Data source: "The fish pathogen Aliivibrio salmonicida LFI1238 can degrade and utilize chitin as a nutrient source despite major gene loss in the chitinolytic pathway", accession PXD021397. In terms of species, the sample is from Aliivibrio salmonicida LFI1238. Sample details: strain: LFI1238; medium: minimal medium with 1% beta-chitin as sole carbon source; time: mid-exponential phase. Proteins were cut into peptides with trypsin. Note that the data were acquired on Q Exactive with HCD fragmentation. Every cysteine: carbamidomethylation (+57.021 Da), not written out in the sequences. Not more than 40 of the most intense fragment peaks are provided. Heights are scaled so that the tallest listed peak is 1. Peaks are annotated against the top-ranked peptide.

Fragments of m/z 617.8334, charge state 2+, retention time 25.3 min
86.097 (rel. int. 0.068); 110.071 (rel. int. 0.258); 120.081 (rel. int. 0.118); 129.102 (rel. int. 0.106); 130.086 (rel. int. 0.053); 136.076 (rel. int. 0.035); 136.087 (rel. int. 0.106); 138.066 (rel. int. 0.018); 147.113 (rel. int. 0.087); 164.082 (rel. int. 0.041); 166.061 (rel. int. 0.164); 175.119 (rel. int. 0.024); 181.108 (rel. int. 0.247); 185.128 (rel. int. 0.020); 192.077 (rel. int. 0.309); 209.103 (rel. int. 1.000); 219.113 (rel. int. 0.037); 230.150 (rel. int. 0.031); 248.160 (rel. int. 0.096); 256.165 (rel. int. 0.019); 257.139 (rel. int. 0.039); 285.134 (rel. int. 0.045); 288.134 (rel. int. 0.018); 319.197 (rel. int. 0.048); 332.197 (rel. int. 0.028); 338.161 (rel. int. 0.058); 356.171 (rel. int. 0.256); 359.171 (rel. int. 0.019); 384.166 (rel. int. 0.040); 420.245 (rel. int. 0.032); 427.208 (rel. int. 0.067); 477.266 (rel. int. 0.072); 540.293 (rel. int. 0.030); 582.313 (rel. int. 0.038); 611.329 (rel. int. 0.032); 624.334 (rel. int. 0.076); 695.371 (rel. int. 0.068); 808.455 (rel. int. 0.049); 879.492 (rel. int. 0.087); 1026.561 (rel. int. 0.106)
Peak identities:
86.097: immonium L/I
110.071: immonium H
120.081: immonium F
129.102: y1-H2O
130.086: y1-NH3
147.113: y1
181.108: a2
185.128: internal AL
209.103: b2
219.113: internal FA
230.150: y2-H2O
248.160: y2
256.165: internal ALA
257.139: internal HF-CO
285.134: internal HF
319.197: y3
332.197: internal FAL
338.161: b3-H2O
356.171: b3
420.245: y4
427.208: b4
477.266: y5
540.293: b5
582.313: y11++
611.329: b6
624.334: y6
695.371: y7
808.455: y8
879.492: y9
1026.561: y10
Rank 1: AHFALAFGTATK
Conf.: 99%
Modified residues: none
Chemical formula: C58H87N15O15
Error: +1.3 ppm
Share of listed intensity explained: 81%
Bond coverage: 11 of 11
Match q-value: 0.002
Protein match: 2,3,4,5-tetrahydropyridine-2,6-dicarboxylate N-succinyltransferase (dapD, B6EGE4)
Residues whose order the peaks leave open: none